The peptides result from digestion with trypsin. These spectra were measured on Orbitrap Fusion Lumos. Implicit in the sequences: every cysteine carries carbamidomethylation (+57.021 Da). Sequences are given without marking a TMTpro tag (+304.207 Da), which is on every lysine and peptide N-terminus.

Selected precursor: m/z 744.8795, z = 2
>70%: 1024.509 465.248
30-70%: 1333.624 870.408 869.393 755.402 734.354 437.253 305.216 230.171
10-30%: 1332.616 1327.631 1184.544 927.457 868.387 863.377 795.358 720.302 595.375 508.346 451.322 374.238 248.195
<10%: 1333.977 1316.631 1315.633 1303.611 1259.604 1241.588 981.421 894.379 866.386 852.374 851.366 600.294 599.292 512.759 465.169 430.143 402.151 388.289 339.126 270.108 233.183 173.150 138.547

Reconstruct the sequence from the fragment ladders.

The precursor appears at m/z 744.8795 with charge 2+; its neutral mass is 1487.744 Da.

y-ion ladder, read starting at the C-terminus, from H2O plus a proton (19.018):
y1 451.322: +432.304 = K(+304.21)
y2 508.346: +57.024 = G
y3 595.375: +87.029 = S
y4 755.402: +160.027 = C(+57.02)
y6 927.457: +172.055 = a gap that may be D + G (this step gives no order)
y7 1024.509: +97.052 = P
Taking the last y ion from MH+ leaves 464.24 = C(+57.02) with the terminal +304.21

b ladder as read from the N-terminus, with a proton (1.007) as the base:
b1 465.248: +464.241 = C(+57.02) with the terminal +304.21
b 734.354: +269.106 = unidentified residues
b 894.379: +160.025 = C(+57.02)
b 981.421: +87.042 = S
From the final b ion to the full peptide (MH+, water subtracted): 489.32 = a gap that may be G + K(+304.21) (this step gives no order)

These singly charged ions give only part of the sequence: CP<172.055>CSGK.

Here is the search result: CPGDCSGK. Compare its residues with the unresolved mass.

The gap of 172.055 is GD, calculated 172.048.
The peptide's calculated mass is 1487.736 Da.

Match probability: 0.99
Matched peaks: 270.11 -> int(PGD) | 305.22 -> intact tag | 430.14 -> int(PGDC) | 437.25 -> a1 | 451.32 -> y1 | 465.25 -> b1 | 508.35 -> y2 | 512.76 -> y7^2+ | 595.38 -> y3 | 734.35 -> b4 | 755.40 -> y4 | 866.39 -> a5 | 894.38 -> b5 | 927.46 -> y6 | 981.42 -> b6 | 1024.51 -> y7